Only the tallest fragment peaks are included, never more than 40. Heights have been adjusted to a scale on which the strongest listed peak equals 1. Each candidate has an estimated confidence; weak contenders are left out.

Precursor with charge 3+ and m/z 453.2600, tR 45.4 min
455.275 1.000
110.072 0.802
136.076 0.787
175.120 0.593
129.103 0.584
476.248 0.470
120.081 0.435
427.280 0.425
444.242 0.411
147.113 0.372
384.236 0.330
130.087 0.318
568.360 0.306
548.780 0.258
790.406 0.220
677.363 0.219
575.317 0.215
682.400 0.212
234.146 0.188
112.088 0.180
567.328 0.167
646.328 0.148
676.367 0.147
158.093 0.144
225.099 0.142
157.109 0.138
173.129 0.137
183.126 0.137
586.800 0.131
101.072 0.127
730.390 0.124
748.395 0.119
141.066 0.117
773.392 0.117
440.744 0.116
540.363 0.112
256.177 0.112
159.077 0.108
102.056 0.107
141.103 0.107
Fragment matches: [(101.072, "imm Q"), (112.088, "imm R-17"), (129.103, "y1-18"), (130.087, "y1-17"), (147.113, "y1"), (234.146, "y2"), (256.177, "b2"), (384.236, "b3"), (427.280, "a4"), (455.275, "b4"), (476.248, "y4"), (540.363, "a5"), (568.360, "b5"), (575.317, "y5"), (676.367, "y6"), (682.400, "b6"), (773.392, "y7-17"), (790.406, "y7")]
Plausible peptides:
#1 RVQALNTVNQSK 90%
PTMs: none
Formula: C56H100N20O19
Monoisotopic mass: 1356.7474 Da
Error: +7.9 ppm
Source protein: SH3 and PX domain-containing protein 2A (SH3PXD2A, Q5TCZ1)
Protein positions: 932-943

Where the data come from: Species of origin: Homo sapiens. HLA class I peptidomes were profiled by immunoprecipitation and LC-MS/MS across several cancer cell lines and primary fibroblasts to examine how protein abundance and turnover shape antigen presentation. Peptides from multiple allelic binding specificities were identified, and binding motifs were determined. Sample conditions: material: cells; extract: HLA class I bound peptides (immunoprecipitation); fraction: SCX fraction 3. These are HCD spectra.